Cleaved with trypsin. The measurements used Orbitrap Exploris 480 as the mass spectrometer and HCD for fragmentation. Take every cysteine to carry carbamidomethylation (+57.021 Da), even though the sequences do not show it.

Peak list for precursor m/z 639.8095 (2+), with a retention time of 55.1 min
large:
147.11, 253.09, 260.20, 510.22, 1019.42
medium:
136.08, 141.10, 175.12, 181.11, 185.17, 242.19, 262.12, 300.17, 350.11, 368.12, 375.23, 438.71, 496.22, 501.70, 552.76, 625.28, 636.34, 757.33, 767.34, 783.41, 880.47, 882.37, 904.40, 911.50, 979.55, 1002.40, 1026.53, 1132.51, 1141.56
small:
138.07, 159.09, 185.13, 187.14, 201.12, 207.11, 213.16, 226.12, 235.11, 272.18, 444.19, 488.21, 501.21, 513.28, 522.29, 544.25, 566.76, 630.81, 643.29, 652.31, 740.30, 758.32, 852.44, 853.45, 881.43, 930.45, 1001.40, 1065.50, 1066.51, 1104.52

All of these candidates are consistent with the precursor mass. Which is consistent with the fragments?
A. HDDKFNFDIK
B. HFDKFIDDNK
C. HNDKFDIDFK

The answer is A, HDDKFNFDIK.

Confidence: 99%
Peak identities: 147.11 y1 | 242.19 y2-H2O | 253.09 b2 | 260.20 y2 | 262.12 FN internal | 350.11 b3-H2O | 368.12 b3 | 375.23 y3 | 444.19 b7-NH3^2+ | 496.22 b4 | 501.21 b8-H2O^2+ | 501.70 b8-NH3^2+ | 510.22 b8^2+ | 522.29 y4 | 566.76 b9^2+ | 625.28 b5-H2O | 630.81 precursor-H2O^2+ | 636.34 y5 | 643.29 b5 | 740.30 b6-NH3 | 757.33 b6 | 783.41 y6 | 904.40 b7 | 911.50 y7 | 1002.40 b8-NH3 | 1019.42 b8 | 1026.53 y8 | 1104.52 a9 | 1132.51 b9 | 1141.56 y9